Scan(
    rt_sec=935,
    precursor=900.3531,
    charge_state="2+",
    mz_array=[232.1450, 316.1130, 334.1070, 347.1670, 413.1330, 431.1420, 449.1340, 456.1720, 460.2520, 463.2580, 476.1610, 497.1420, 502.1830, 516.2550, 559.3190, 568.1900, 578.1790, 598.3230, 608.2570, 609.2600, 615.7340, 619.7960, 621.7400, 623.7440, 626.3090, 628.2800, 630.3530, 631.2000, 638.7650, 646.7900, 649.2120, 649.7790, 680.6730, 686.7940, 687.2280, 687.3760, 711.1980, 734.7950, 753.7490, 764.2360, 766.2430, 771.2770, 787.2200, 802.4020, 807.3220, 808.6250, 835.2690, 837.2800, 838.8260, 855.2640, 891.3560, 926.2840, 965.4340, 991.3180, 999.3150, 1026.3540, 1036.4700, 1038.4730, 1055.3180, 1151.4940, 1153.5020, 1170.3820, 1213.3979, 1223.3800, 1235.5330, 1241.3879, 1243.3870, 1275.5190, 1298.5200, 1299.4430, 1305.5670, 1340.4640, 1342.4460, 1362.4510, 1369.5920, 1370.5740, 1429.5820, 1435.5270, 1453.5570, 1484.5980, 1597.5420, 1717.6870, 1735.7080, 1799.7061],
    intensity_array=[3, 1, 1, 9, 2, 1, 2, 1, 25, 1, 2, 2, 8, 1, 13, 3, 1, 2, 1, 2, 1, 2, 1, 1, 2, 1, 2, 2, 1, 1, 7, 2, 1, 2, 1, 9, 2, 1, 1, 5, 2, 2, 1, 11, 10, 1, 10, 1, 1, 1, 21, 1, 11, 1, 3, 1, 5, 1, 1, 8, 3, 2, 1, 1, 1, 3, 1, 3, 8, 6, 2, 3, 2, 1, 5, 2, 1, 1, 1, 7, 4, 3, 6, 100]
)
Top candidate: DAEDAM(ox)DAM(diox)DGAVLDGR
Certainty: 90%
Mods: oxidation on M6 and dioxidation on M9; Formula: C68H110N20O33S2; Theoretical neutral mass: 1798.6986 Da; Precursor error: -3.8 ppm; Share of listed intensity explained: 78%; Backbone bonds with an ion: 14 of 16; Taxon: Homo sapiens; Neutral mass: 1798.692 Da; Residues whose order the peaks leave open: D1-A2, G16-R17
What each peak is: 1799.7061: p; 460.2520: y4; 891.3560: p-H2O++; 559.3190: y5; 802.4020: y8; 965.4340: y9; 807.3220: y15++; 835.2690: b8; 687.3760: y7; 347.1670: y3; 1298.5200: y12; 1151.4940: y11; 502.1830: b5; 1484.5980: y14; 649.2120: b6; 1369.5920: y13; 1036.4700: y10; 764.2360: b7; 1340.4640: b13; 1241.3879: b12; 232.1450: y2; 630.3530: y6; 631.2000: b6-H2O; 449.1340: int. DAM(ox)D; 649.7790: y12++; 771.2770: b8-CH4SO; 1305.5670: y13-CH4SO; 413.1330: b4-H2O; 1453.5570: b14; 1223.3800: b12-H2O; 316.1130: b3; 1213.3979: a12; 1435.5270: b14-H2O; 431.1420: b4; 334.1070: int. DAM(ox)

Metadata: Species in the dataset: Caenorhabditis elegans and Homo sapiens. Conditions of this sample: strain: Flp-In T-REx 293 (HEK293-derived). Proteins were cut into peptides with trypsin. The experiment used timsTOF Pro as its mass spectrometer.